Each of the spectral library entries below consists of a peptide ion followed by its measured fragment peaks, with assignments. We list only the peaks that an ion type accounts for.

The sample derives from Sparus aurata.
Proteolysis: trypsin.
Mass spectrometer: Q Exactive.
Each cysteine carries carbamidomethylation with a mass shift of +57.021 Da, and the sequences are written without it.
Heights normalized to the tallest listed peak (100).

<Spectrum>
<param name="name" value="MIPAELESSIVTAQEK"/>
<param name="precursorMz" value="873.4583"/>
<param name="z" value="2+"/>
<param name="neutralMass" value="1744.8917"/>
<mz>129.1017 130.0853 141.1014 147.1118 169.0962 201.0851 201.1222 217.0806 217.1356 243.1325 245.1304 258.1430 276.1534 298.1380 386.2015 387.1851 404.2114 411.2198 475.2472 540.2645 576.2956 675.3616 751.3860 788.4468 962.5107 1091.5500 1204.6359 1333.6764 1334.6855 1404.7100 1405.7144 1501.7655</mz>
<y>41 19 44 24 70 16 13 12 80 16 13 16 17 100 13 14 18 47 29 21 35 46 64 15 70 59 41 23 25 19 24 39</y>
<ion>"y1-H2O" "y1-NH3" "int. PA-CO" "y1" "int. PA" "int. AE" "int. SI" "int. ES" "a2" "int. EL" "b2" "y2-H2O" "y2" "int. PAE" "y3-H2O" "y3-NH3" "y3" "int. IPAE" "y4" "int. PAELE" "y5" "y6" "y14 2+" "y7" "y9" "y10" "y11" "y12" "y12 13C" "y13" "y13 13C" "y14"</ion>
</Spectrum>
Est. probability: 90%

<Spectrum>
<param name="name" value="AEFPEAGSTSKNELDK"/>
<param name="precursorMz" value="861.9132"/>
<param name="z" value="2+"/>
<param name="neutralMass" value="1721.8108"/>
<mz>120.0807 129.1023 130.0859 147.1125 173.0919 199.1073 201.0866 227.1019 245.1279 262.1392 298.1392 348.1537 375.2220 472.2022 679.8265 688.3373 761.8714 833.4394 934.4789 1021.5094 1078.5332 1149.5743 1278.6190 1279.6174 1375.6672</mz>
<y>87 13 12 30 21 32 80 54 11 22 39 12 12 11 15 100 38 11 17 21 62 50 12 15 46</y>
<ion>"imm(F)" "y1-H2O" "y1-NH3" "y1" "a2" "int. PE-CO" "b2" "int. PE" "int. FP" "y2" "int. PEA" "b3" "y3" "int. NELD" "y13-NH3 2+" "y13 2+" "y14 2+" "y7" "y8" "y9" "y10" "y11" "y12" "y12 13C" "y13"</ion>
</Spectrum>
Est. probability: 99%

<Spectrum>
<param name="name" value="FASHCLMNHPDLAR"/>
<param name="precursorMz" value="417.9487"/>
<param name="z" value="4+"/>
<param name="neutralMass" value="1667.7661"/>
<mz>120.0804 131.0807 133.0421 158.0912 159.0753 175.1180 191.1167 213.0854 225.0966 246.1257 246.1538 274.1199 286.1625 359.2375 455.2139 474.2649 571.3168 605.2755 613.7896</mz>
<y>100 3 3 3 3 20 5 3 5 6 4 3 8 9 4 8 24 3 4</y>
<ion>"imm(F)" "int. AS-CO" "imm(C(cam))" "y1-NH3" "int. AS" "y1" "a2" "int. PD" "int. SH" "int. CL-CO" "y2" "int. CL" "y5 2+" "y3" "y11 3+" "y4" "y5" "y10-NH3 2+" "y10 2+"</ion>
</Spectrum>
Est. probability: 99%

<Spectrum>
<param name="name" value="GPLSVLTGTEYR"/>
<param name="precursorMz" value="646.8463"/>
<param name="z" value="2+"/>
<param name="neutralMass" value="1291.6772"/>
<mz>127.0864 155.0814 158.0927 175.1180 240.1697 337.1852 338.1811 355.1958 625.2939 726.3395 839.4259 938.4871 1025.5198</mz>
<y>57 92 20 30 29 21 28 20 28 66 100 33 45</y>
<ion>"a2" "b2" "y1-NH3" "y1" "a3" "b4-H2O" "y2" "b4" "y5" "y6" "y7" "y8" "y9"</ion>
</Spectrum>
Est. probability: 99%